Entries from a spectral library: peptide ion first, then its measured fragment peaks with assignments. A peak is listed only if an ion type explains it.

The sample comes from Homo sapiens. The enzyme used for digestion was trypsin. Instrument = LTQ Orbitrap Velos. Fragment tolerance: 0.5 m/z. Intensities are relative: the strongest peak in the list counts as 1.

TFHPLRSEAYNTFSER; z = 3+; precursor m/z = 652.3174
987.4 (0.014) <y8>
890.8 (0.021) <b15^2>
854.3 (0.095) <y14^2>
785.3 (0.473) <y13^2>
753.3 (0.028) <y6>
709.2 (0.023) <b12^2>
639.2 (0.025) <y5>
601.7 (0.029) <b10^2>
569.7 (1.000) <y14^3>
563.6 (0.089) <y14-H2O^3>
538.2 (0.030) <y4>
387.0 (0.030) <b3 isotope>
386.1 (0.135) <b3>
Reliability: 99%